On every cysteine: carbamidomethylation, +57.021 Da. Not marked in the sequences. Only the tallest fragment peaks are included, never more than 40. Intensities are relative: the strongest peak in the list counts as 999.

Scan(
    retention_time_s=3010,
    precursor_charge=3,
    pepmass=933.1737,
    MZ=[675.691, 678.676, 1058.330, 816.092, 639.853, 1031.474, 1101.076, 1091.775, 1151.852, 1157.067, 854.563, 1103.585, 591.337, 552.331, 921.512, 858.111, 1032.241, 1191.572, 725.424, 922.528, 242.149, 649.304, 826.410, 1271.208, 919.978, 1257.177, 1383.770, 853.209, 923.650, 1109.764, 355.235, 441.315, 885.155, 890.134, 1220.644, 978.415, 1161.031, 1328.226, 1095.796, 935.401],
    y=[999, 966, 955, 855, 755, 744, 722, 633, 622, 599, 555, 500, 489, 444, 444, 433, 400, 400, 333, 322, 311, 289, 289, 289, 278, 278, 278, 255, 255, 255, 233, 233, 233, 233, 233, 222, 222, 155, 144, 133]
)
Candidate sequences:
* LQLLEPFDKWDGRDLEDLQILIK: toss-up, 60%
Measured neutral mass: 2796.499 Da
Assignments:
| m/z | ion |
|---|---|
| 242.149 | b2 |
| 355.235 | b3 |
| 591.337 | y10-H2O(2+) |
| 921.512 | y15(2+) |
| 1101.076 | y18(2+) |

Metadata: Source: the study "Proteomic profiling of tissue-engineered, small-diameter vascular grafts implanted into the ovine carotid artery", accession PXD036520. The sample was obtained from Ovis aries. Proteolysis: trypsin. Run on timsTOF Pro.